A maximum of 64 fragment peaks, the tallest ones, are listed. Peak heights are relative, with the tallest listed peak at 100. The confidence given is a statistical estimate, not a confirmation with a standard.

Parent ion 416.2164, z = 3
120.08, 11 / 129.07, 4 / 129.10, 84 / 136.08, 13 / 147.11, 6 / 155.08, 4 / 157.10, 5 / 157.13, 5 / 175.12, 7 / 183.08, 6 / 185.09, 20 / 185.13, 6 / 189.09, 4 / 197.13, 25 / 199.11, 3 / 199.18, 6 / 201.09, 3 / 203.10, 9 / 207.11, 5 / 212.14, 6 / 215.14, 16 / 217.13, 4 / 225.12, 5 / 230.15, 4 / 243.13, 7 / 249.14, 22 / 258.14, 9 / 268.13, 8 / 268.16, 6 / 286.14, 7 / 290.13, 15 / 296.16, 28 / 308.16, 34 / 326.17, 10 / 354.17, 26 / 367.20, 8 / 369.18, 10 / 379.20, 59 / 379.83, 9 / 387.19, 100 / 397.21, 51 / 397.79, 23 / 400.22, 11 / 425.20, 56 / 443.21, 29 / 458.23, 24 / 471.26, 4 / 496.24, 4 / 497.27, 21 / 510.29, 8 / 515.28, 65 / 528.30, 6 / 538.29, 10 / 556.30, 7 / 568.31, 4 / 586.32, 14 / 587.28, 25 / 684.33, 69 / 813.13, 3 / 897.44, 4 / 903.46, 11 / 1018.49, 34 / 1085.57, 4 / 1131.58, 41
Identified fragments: 147.11 y1 +K, 157.10 b1 +(+57.02)-V, 258.14 b2 +T, 387.19 b3 +E, 369.18 b3-H2O, 129.10 a1, 230.15 a2, 443.21 int(EAEI)
Call: (+57.02)-VTEAEIVPM(+15.99)GK
How sure: 55%
Could also be: something unlisted, probability 45%

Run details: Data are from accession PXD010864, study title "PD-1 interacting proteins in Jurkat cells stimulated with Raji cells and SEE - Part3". This sample is of Homo sapiens origin. The sample: strain: Jurkat T cells with Raji B cells; material: cell lysate; extract: Strep-Tactin affinity purification of PD-1 complexes. The digestion used trypsin. Spectra from Orbitrap Fusion Lumos. Multiply charged fragments may be listed at their singly charged m/z, since the data were charge-deconvoluted.